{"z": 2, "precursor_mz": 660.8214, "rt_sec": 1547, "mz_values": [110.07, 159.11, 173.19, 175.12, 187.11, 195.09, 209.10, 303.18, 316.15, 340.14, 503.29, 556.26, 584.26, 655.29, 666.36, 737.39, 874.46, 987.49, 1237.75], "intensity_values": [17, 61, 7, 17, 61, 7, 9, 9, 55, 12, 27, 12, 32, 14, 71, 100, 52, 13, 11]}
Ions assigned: 175.12: y(1) +R, 303.18: y(2) +Q, 503.29: y(4) +TV, 666.36: y(5) +Y, 737.39: y(6) +A, 874.46: y(7) +H, 187.11: b(2) +SV, 316.15: b(3) +E, 584.26: b(5) +MH, 655.29: b(6) +A, 987.49: y(8)-H2O, 159.11: a(2), 556.26: a(5), 209.10: internal-HA, 110.07: imm H
Shortlist:
1. SVEMHAYTVQR 99%
PTMs: none | Calculated mass: 1319.6292 Da | Precursor error: -0.7 ppm | Matched intensity: 94% | Cleavages seen: 8 of 10 | Protein match: AP-1 complex subunit gamma-1 (AP1G1, O43747) | Neutral mass: 1319.628 Da | Order taken from the database: S1-V2, T8-V9

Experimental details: The sample comes from Homo sapiens. Peptides were fragmented with HCD.